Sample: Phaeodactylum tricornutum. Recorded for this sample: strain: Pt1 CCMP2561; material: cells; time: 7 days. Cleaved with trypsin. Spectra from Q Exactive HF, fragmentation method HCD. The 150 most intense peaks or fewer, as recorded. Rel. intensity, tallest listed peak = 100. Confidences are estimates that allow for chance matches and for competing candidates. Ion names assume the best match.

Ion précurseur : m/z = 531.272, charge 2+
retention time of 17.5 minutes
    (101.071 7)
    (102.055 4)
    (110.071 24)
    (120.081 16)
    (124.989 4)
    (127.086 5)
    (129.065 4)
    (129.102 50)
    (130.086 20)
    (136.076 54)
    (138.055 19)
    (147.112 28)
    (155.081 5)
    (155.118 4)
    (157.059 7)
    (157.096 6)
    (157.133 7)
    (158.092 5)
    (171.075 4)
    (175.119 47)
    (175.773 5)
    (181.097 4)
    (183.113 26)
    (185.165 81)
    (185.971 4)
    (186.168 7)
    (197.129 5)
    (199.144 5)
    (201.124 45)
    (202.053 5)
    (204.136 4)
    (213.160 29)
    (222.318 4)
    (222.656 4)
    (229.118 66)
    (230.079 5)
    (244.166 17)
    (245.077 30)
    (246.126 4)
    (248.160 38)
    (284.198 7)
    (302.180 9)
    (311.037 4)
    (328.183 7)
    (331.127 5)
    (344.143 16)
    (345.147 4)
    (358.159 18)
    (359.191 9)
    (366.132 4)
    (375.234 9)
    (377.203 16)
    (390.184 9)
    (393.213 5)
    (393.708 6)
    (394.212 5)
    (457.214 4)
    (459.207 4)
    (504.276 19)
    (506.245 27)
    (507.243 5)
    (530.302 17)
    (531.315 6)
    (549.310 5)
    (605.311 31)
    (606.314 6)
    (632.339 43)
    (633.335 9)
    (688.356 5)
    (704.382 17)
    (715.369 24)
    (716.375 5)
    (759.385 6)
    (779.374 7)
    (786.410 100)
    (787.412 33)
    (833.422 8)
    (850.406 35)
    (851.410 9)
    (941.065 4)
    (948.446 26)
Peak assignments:
E immonium	102.055
y1-H2O	129.102
y1-NH3	130.086
y1	147.112
a2	201.124
b2	229.118
y2	248.160
internal-DEV	344.143
internal-DEV isotope	345.147
b3	358.159
y3-H2O	359.191
y3	377.203
internal-VEET	459.207
y4	506.245
y4 isotope	507.243
y5	605.311
y5 isotope	606.314
y6	704.382
y7	833.422
y8	948.446
Ranking:
* IDEVVEETK (confidence 99%)
Mods: none; Intensity explained: 34%; Bonds covered: 8 of 8; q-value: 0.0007; Protein: Uncharacterized protein (PHATRDRAFT_48921, B7G8V8); Location: 79-87; Species: Phaeodactylum tricornutum; Neutral mass: 1060.529 Da; Order taken from the database: none